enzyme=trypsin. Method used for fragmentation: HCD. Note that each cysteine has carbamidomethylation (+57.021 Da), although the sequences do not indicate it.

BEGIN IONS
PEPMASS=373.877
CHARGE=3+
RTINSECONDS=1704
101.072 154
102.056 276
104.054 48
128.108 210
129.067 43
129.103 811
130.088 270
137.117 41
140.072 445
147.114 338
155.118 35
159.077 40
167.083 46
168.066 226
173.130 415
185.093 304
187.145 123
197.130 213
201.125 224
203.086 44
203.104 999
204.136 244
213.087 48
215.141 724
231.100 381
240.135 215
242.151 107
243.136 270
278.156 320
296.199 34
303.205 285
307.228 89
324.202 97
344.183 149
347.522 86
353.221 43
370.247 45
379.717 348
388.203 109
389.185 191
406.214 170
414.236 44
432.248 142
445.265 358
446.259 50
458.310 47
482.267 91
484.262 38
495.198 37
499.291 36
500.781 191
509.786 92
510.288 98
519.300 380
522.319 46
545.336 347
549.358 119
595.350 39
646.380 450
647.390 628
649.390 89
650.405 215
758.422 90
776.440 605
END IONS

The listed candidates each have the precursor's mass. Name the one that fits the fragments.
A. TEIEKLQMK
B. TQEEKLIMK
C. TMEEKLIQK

It's A: TEIEKLQMK. b and y ions matched to peaks: 11 for A, 3 for B and 2 for C.

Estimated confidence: confident, 99%
Fragment assignments:
147.114  y1
278.156  y2
406.214  y3
519.300  y4
647.390  y5
324.202  y5++
776.440  y6
445.265  y7++
509.786  y8++
231.100  b2
344.183  b3
129.103  y1-H2O
130.088  y1-NH3
388.203  y3-H2O
389.185  y3-NH3
758.422  y6-H2O
379.717  y6-H2O++
500.781  y8-H2O++
213.087  b2-H2O
203.104  a2
215.141  int EI-CO
242.151  int LQ
243.136  int EI
370.247  int KLQ
499.291  int EKLQ
101.072  Q immonium
102.056  E immonium
104.054  M immonium
510.288  y8++ M+1